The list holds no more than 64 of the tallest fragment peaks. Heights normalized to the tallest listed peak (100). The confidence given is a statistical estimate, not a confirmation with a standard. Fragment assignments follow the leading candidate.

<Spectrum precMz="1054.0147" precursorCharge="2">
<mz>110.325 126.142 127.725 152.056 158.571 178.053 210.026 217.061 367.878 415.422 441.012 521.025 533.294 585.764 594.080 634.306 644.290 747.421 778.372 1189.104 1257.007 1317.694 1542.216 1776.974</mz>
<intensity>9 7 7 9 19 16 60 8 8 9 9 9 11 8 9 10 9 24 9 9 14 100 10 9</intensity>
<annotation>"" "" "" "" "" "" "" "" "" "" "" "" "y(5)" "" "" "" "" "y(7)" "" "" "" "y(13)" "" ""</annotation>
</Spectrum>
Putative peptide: M[Oxidation]ISGQEQPDSGTITLGETVK (60%)

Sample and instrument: Sample source (organism): Escherichia coli. Recorded for this sample: strain: chi1488 (minicell-producing); material: minicells (cell poles); extract: anti-GFP pull-down of MS2-GFP-bound RNA, on-bead tryptic digest. Protease: trypsin. MS/MS acquired on Q Exactive Plus. Where isotope peaks gave a fragment's charge, it was converted to its singly charged m/z.